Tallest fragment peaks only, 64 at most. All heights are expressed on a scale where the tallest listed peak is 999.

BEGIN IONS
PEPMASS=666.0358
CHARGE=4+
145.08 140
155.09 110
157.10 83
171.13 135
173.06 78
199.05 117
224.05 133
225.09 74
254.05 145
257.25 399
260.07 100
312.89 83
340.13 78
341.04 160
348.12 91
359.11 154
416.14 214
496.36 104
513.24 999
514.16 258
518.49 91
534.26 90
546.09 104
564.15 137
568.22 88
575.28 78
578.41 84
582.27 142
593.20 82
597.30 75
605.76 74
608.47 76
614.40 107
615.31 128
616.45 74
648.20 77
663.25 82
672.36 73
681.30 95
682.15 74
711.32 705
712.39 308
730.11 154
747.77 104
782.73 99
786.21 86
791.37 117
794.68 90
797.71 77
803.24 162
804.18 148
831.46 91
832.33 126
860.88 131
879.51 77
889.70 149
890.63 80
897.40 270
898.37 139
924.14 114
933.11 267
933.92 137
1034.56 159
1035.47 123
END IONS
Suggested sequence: ATS(ph)PSSSVSGDFDDGHHSVPTPGPSR
How sure: weak
Lower-ranked matches: ATSPS(ph)SSVSGDFDDGHHSVPTPGPSR, very weak; ATSPSS(ph)SVSGDFDDGHHSVPTPGPSR, very weak; ATSPSSS(ph)VSGDFDDGHHSVPTPGPSR, very weak
Taxon: Mus musculus
Observed mass: 2660.114 Da
Interpreted peaks, taking the likeliest candidate: a2 = 145.08 | b2-H2O = 155.09 | b2 = 173.06 | y5²⁺ = 257.25 | b3 = 340.13 | y3 = 359.11 | y4 = 416.14 | y5 = 513.24 | y5+i = 514.16 | y6-NH3 = 597.30 | y6 = 614.40 | y13²⁺ = 672.36 | y7 = 711.32 | y7+i = 712.39 | y14²⁺ = 730.11 | b9-H3PO4 = 786.21 | y15²⁺ = 803.24 | y16²⁺ = 860.88 | y9-H2O = 879.51 | y9 = 897.40 | y9+i = 898.37 | y18²⁺ = 933.11 | y10 = 1034.56 | y10+i = 1035.47

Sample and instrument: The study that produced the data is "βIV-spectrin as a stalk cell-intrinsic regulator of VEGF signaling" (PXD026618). The sample derives from Mus musculus. For these measurements the instrument was Orbitrap Fusion Lumos. Expect fragment mass errors of up to 0.5 m/z.